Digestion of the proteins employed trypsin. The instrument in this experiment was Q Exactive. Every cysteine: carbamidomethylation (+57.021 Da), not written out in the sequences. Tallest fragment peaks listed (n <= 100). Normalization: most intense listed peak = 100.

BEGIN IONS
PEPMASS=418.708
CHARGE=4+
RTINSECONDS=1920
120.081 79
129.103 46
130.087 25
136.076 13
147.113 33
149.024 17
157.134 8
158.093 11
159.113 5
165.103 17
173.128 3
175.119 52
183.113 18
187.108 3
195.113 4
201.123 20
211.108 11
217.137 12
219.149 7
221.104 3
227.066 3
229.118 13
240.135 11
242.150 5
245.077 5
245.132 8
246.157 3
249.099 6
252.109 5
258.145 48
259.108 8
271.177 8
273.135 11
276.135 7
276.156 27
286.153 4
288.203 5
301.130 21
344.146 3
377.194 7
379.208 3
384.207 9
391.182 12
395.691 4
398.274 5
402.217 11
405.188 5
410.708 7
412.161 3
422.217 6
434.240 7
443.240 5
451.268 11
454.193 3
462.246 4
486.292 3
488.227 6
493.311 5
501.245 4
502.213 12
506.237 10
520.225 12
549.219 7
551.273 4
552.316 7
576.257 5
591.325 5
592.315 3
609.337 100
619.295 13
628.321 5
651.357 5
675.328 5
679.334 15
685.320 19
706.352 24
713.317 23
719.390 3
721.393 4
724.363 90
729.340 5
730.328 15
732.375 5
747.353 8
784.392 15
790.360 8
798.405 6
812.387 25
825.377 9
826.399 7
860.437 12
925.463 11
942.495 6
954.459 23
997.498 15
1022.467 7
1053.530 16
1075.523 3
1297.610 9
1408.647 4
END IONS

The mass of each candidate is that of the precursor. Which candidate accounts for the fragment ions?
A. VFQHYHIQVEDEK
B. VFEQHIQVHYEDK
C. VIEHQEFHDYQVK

A. A count of matched b and y ions gives 13 for A, 4 for B and 3 for C.

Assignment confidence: confident
Labelled peaks:
120.081,imm(F)
129.103,y1-H2O
130.087,y1-NH3
136.076,imm(Y)
147.113,y1
219.149,a2
258.145,y2-H2O
276.156,y2
344.146,internal-VED
379.208,internal-HIQ
391.182,y3
502.213,y4-H2O
520.225,y4
551.273,internal-HYHI
576.257,internal-FQHY
619.295,y5
675.328,b5
729.340,y6-H2O
730.328,y6-NH3
747.353,y6
784.392,a6
812.387,b6
860.437,y7
925.463,b7
997.498,y8
1053.530,b8
1297.610,y10
1408.647,y11-NH3
Apparently also in the isolation window: LDGTYIR (2+), giving y1 175.119, b2 229.118, y2 288.203, y3 451.268, y4 552.316, y5 609.337, y6 724.363